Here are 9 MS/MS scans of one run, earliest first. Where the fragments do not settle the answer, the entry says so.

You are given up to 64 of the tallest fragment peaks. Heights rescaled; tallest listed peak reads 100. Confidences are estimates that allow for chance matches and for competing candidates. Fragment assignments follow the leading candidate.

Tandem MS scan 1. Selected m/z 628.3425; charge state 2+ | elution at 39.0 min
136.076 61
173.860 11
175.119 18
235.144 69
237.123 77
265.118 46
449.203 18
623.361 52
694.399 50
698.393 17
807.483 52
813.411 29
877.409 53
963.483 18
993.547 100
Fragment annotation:
175.119 → y1
623.361 → y5
694.399 → y6
807.483 → y7
993.547 → y9
449.203 → b4
813.411 → b8-18
235.144 → a2
136.076 → imm(Y)
ID: YVGEIAPTHLR
Estimated probability: 99%
Chemical formula: C57H90N16O16; Calculated mass: 1254.6721 Da; Matched intensity: 67%; Protein's organism: Mus musculus; Neutral mass: 1254.670 Da

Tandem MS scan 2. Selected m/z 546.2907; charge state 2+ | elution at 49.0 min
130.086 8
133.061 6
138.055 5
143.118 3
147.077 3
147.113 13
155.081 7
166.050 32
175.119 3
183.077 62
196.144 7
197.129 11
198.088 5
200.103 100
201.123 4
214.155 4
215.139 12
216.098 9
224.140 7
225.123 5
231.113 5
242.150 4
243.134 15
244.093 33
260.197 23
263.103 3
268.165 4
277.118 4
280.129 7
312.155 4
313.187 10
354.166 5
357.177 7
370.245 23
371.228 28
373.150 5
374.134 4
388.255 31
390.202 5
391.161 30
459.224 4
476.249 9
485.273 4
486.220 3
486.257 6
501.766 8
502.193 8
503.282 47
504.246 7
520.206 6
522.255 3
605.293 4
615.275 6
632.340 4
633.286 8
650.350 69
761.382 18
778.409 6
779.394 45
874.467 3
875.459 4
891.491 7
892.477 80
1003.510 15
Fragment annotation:
147.113 → y1
260.197 → y2
388.255 → y3
503.282 → y4
650.350 → y5
779.394 → y6
390.202 → y6^2
892.477 → y7
200.103 → b2
313.187 → b3
130.086 → y1-17
370.245 → y3-18
371.228 → y3-17
485.273 → y4-18
486.257 → y4-17
761.382 → y6-18
874.467 → y7-18
875.459 → y7-17
1003.510 → y8-17
501.766 → y8-18^2
183.077 → b2-17
214.155 → internal QL-28
215.139 → internal LE-28
216.098 → internal N(+0.98)Q-28
225.123 → internal LE-18
242.150 → internal QL
243.134 → internal LE
244.093 → internal N(+0.98)Q
263.103 → internal FN(+0.98)
277.118 → internal EF
357.177 → internal N(+0.98)QI
391.161 → internal FN(+0.98)Q
504.246 → internal FN(+0.98)QI
520.206 → internal EFN(+0.98)Q
ID: AQLEFN(+0.98)QIK
Estimated probability: 99%
Chemical formula: C49H78N12O16; Calculated mass: 1090.5659 Da; Matched intensity: 80%; Neutral mass: 1090.567 Da

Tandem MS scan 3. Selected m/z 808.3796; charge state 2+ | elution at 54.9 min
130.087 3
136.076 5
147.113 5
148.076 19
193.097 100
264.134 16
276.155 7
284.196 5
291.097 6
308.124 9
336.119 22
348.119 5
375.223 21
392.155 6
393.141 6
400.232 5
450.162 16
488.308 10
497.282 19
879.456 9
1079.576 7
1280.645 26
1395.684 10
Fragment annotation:
147.113 → y1
276.155 → y2
375.223 → y3
488.308 → y4
879.456 → y7
1079.576 → y9
1280.645 → y12
1395.684 → y13
336.119 → b2
393.141 → b3
450.162 → b4
130.087 → y1-17
193.097 → a1
308.124 → a2
392.155 → internal NNY
136.076 → imm(Y)
ID: (+57.02)-YDGGSSINNYIVEK
Estimated probability: 85%
Chemical formula: C70H106N18O26; Calculated mass: 1614.7526 Da; Matched intensity: 78%; Protein's organism: Mus musculus; Neutral mass: 1614.745 Da

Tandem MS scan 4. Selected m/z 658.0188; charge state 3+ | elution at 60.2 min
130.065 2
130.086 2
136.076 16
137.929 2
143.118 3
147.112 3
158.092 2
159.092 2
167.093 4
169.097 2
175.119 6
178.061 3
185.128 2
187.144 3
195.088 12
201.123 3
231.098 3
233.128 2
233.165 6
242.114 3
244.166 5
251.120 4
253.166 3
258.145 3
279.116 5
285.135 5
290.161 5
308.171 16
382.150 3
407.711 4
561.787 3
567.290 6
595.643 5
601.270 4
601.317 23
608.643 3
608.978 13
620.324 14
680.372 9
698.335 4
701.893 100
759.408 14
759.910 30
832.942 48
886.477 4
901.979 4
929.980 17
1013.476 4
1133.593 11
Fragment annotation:
175.119 → y1
567.290 → y4
680.372 → y5
1133.593 → y9
701.893 → y11^2
759.408 → y12^2
832.942 → y13^2
601.317 → y14^3
929.980 → y15^2
620.324 → y15^3
308.171 → b3
158.092 → y1-17
290.161 → b3-18
143.118 → a2
167.093 → internal GH-28
195.088 → internal GH
285.135 → internal HF
136.076 → imm(Y)
ID: IGHFDIRPENIIYQTR
Estimated probability: 99%
Chemical formula: C89H138N26O25; Calculated mass: 1971.0326 Da; Matched intensity: 69%; Protein's organism: Mus musculus; Neutral mass: 1971.035 Da

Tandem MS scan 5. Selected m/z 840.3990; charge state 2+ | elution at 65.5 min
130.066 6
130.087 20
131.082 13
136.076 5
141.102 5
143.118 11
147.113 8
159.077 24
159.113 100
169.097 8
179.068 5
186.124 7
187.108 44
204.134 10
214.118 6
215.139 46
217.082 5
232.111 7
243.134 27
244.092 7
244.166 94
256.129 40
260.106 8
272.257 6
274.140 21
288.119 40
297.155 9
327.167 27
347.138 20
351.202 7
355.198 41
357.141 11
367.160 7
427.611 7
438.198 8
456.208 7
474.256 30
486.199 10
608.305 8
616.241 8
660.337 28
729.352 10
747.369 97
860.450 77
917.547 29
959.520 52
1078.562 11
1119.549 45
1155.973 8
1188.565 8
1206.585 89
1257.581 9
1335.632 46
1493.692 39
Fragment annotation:
147.113 → y1
244.166 → y2
474.256 → y4
660.337 → y5
747.369 → y6
860.450 → y7
959.520 → y8
1119.549 → y9
1206.585 → y10
1335.632 → y11
1493.692 → y13
187.108 → b2
274.140 → b3
130.087 → y1-17
355.198 → y3-18
729.352 → y6-18
1188.565 → y10-18
169.097 → b2-18
256.129 → b3-18
327.167 → b4-18
456.208 → b5-18
159.113 → a2
131.082 → internal SA-28
159.077 → internal SA
217.082 → internal ES
232.111 → internal C(+57.02)V-28
260.106 → internal C(+57.02)V
288.119 → internal SAE
347.138 → internal SC(+57.02)V
ID: SVSAESC(+57.02)VLSWTEPK
Estimated probability: 99%
Chemical formula: C72H114N18O26S; Calculated mass: 1678.7872 Da; Matched intensity: 79%; Protein's organism: Mus musculus; Neutral mass: 1678.783 Da

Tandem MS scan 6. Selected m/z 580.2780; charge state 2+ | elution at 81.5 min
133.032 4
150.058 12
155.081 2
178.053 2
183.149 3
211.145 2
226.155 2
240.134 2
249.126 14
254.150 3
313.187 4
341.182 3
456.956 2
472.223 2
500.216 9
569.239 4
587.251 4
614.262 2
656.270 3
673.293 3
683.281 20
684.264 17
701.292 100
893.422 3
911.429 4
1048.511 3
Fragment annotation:
150.058 → y1
249.126 → y2
341.182 → b4
472.223 → b5
587.251 → b6
701.292 → b7
911.429 → b9
569.239 → b6-18
683.281 → b7-18
684.264 → b7-17
893.422 → b9-18
313.187 → a4
673.293 → a7
155.081 → internal PG
183.149 → internal PL-28
211.145 → internal PL
254.150 → internal PGV
500.216 → internal PGVMD
614.262 → internal PGVMDN
ID: SPGVMDNPLVM
Estimated probability: 99%
Chemical formula: C49H82N12O16S2; Calculated mass: 1158.5413 Da; Matched intensity: 92%; Protein's organism: Mus musculus; Neutral mass: 1158.541 Da

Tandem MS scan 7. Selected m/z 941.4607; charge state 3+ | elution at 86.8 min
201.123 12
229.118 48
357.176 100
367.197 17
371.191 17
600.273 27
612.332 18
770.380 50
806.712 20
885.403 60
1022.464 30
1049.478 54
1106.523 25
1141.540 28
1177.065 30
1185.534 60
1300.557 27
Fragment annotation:
600.273 → y5
770.380 → y7
885.403 → y8
1022.464 → y9
1185.534 → y10
1300.557 → y11
1049.478 → y18^2
1141.540 → y20^2
1177.065 → y21^2
229.118 → b2
357.176 → b3
612.332 → b6
201.123 → a2
367.197 → internal AVN(-17.03)V
371.191 → internal EQI
ID: VEQIAAIAQELNELDYHDAVN(-17.03)VNDR
Estimated probability: 35%
Alternative assignments: VEQIAAIAQELNELDYHDAVNVN(-17.03)DR (35%)
The peaks do not settle the modification site.
Neutral mass: 2821.360 Da

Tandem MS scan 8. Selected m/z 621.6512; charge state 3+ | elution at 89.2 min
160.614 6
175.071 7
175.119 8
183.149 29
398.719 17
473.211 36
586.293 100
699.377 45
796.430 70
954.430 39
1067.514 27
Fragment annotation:
175.119 → y1
473.211 → y5
586.293 → y6
699.377 → y7
796.430 → y8
398.719 → y8^2
954.430 → b8
1067.514 → b9
175.071 → a2
ID: DSVTLHWDLPLID(-18.01)GGSR
Estimated probability: 30%
Alternative assignments: DSVTLHWDLPLIDGGS(-18.01)R (10%)
The peaks do not settle the modification site.
Neutral mass: 1861.932 Da

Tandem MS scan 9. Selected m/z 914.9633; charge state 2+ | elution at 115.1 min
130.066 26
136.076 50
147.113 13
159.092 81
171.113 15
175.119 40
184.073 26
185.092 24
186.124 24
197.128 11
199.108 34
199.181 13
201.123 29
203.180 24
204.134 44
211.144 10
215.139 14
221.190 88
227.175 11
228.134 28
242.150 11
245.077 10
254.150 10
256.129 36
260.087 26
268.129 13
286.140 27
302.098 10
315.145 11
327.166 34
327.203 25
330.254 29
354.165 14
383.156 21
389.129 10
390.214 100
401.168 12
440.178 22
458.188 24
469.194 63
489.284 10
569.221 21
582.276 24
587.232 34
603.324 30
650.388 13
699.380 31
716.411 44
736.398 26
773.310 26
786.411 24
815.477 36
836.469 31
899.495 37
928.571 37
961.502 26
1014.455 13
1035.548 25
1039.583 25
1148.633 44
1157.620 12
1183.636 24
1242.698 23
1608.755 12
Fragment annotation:
147.113 → y1
204.134 → y2
390.214 → y3
489.284 → y4
603.324 → y5
716.411 → y6
815.477 → y7
928.571 → y8
1242.698 → y10
199.108 → b2
286.140 → b3
401.168 → b4
458.188 → b5
587.232 → b6
773.310 → b7
1014.455 → b9
186.124 → y2-18
699.380 → y6-17
268.129 → b3-18
383.156 → b4-18
440.178 → b5-18
569.221 → b6-18
171.113 → a2
201.123 → internal LS
228.134 → internal LN
242.150 → internal QL
260.087 → internal SDG
302.098 → internal DGE
315.145 → internal WQ
327.203 → internal VLN
389.129 → internal SDGE
159.092 → imm(W)
ID: (+27.99)-GLSDGEWQLVLNVWGK
Estimated probability: 65%
Alternative assignments: GLS(+27.99)DGEWQLVLNVWGK (15%)
The peaks do not settle the modification site.
Protein's organism: Mus musculus; Neutral mass: 1827.912 Da

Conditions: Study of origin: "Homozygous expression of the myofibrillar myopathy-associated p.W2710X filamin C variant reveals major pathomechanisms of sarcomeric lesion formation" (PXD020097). The sample comes from Mus musculus. The study examines homozygous knock-in mice carrying the myofibrillar myopathy-associated filamin C p.W2711X truncation to uncover mechanisms of sarcomeric lesion formation. Type I and type II fibers were laser-microdissected from soleus muscle of homozygous and wild-type mice and compared by label-free spectral-counting proteomics. The sample: material: soleus muscle fiber sarcoplasm, laser-microdissected; extract: tryptic digest. The proteins were cleaved with trypsin. Tandem mass spectra were obtained on Q Exactive.